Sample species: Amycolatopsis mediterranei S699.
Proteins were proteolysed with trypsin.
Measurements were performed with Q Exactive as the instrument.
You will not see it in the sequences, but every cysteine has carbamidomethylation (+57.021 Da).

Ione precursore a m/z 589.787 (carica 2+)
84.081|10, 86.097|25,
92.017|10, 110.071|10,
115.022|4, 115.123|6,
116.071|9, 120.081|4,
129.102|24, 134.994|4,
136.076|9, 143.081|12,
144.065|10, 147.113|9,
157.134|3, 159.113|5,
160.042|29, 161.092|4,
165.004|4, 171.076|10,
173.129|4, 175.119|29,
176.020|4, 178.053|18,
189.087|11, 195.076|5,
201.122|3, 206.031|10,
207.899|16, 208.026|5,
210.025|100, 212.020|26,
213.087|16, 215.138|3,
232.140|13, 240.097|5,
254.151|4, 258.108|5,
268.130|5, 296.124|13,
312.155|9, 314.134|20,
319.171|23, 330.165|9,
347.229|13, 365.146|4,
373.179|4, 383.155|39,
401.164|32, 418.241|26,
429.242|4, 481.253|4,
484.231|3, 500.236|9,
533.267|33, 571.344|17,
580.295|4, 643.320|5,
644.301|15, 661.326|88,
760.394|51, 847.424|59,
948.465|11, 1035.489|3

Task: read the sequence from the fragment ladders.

Precursor m/z 589.787, charge 2+, neutral mass 1177.559 Da.

Beginning at water plus a proton (19.018), read the y ions from the C-terminus:
y1 175.119: +156.101 = R
y2 232.140: +57.021 = G
y3 319.171: +87.031 = S
y4 418.241: +99.070 = V
y5 533.267: +115.026 = D
y6 661.326: +128.059 = Q
y7 760.394: +99.068 = V
y8 847.424: +87.030 = S
y9 948.465: +101.041 = T
Beyond the last y ion, up to the whole peptide (MH+): 230.10 = possibly E + T, or M + V

So far the sequence reads <gap 230.10>TSVQDVSGR, with masses in place of the unread parts.

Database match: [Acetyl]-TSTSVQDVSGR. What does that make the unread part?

[Acetyl]-TS weighs 230.090, for the gap of 230.10.
Calculated mass 1177.557 Da; observed 1177.559 Da.

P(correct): 99%
Assignments: a1 = 116.071; b1 = 144.065; int ST-CO = 161.092; int ST-H2O = 171.076; y1 = 175.119; int ST = 189.087; b2-H2O = 213.087; y2 = 232.140; b3-H2O = 314.134; y3 = 319.171; b4-H2O = 401.164; y4 = 418.241; b5-H2O = 500.236; y5 = 533.267; y6-H2O = 643.320; y6-NH3 = 644.301; y6 = 661.326; y7 = 760.394; y8 = 847.424; y9 = 948.465